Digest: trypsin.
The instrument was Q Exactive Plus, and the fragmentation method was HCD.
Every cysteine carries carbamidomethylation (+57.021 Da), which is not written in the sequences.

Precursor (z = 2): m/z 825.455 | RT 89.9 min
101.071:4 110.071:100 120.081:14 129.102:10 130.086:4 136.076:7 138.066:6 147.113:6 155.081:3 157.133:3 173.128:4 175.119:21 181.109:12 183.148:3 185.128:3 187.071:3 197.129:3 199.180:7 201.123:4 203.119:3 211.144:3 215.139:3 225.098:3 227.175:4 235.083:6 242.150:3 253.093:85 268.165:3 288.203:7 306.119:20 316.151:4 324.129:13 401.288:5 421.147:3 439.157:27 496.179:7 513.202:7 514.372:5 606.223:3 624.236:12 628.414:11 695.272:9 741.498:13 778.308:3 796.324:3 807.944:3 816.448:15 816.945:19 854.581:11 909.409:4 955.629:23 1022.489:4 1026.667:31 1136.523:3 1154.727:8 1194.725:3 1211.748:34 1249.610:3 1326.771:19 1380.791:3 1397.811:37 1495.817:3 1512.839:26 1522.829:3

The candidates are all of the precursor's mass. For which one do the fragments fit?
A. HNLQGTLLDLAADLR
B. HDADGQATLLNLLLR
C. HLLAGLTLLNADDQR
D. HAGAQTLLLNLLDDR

The answer is B.

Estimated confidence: 99%
Fragment assignments: imm(Q) (101.071) | imm(H) (110.071) | y1 (175.119) | internal DA (187.071) | internal TL-18 (197.129) | internal LL-28 (199.180) | internal TL (215.139) | a2 (225.098) | internal LL (227.175) | b2-18 (235.083) | b2 (253.093) | y2 (288.203) | b3-18 (306.119) | b3 (324.129) | y3 (401.288) | b4-18 (421.147) | b4 (439.157) | b5 (496.179) | y4 (514.372) | b6-18 (606.223) | b6 (624.236) | y5 (628.414) | b7 (695.272) | y6 (741.498) | b8-18 (778.308) | b8 (796.324) | precursor-18^2 (816.448) | precursor-17^2 (816.945) | y7 (854.581) | b9 (909.409) | y8 (955.629) | b10 (1022.489) | y9 (1026.667) | b11 (1136.523) | y10 (1154.727) | y11-17 (1194.725) | y11 (1211.748) | b12 (1249.610) | y12 (1326.771) | y13-17 (1380.791) | y13 (1397.811) | y14-17 (1495.817) | y14 (1512.839)